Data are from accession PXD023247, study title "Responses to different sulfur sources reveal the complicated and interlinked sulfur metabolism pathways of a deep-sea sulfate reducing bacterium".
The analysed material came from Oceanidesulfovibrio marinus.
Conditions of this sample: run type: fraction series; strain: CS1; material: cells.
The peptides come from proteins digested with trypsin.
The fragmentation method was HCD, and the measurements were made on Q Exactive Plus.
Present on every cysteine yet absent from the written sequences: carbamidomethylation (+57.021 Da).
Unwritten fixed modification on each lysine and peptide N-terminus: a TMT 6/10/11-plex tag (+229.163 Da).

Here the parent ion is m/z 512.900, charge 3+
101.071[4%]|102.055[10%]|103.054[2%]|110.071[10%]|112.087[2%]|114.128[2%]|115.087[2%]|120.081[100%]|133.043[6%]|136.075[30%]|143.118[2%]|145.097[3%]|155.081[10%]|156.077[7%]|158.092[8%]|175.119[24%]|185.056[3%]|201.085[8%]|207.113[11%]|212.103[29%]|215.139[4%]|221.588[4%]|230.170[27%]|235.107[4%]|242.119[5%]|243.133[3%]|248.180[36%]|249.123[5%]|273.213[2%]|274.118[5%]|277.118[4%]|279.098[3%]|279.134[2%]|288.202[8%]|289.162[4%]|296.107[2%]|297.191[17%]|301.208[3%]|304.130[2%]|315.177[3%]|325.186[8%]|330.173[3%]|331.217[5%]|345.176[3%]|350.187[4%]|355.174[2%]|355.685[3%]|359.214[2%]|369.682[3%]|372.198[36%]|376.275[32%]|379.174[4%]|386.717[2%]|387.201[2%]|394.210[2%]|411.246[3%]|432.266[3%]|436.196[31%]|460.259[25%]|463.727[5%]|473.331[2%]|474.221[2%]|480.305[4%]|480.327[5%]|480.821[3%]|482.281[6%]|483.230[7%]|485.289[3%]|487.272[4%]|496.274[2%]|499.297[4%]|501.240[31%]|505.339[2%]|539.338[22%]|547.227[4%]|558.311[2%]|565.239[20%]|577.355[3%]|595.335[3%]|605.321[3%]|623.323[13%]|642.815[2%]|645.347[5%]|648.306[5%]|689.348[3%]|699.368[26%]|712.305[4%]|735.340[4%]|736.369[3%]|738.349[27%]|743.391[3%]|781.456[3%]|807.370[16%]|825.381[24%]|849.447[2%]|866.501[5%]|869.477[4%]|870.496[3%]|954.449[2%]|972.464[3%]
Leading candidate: TEYDSFEGGM[+15.9949]R
Certainty: near certain
Alternative assignments: nothing close
Modifications: oxidation on M10 | Monoisotopic mass: 1535.6765 Da | Share of listed intensity explained: 52% | Backbone bonds with an ion: 9 of 10 | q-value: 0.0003 | Protein match: Deoxyguanosinetriphosphate triphosphohydrolase (E8L03_12505, A0ABX6NGE6) | Location: 177-187 | Observed mass: 1535.678 Da
Peak labels:
  102.06 immonium E
  112.09 immonium R-17
  120.08 immonium F
  136.08 immonium Y
  158.09 y1-17
  175.12 y1
  230.17 cleaved tag
  274.12 y5-18^2
  315.18 y3-64
  331.22 b1
  372.20 y4-64
  379.17 y3
  432.27 a2
  436.20 y4
  460.26 b2
  501.24 y5-64
  547.23 y5-18
  565.24 y5
  623.32 b3
  648.31 y6-64
  712.31 y6
  735.34 y7-64
  738.35 b4
  807.37 b5-18
  825.38 b5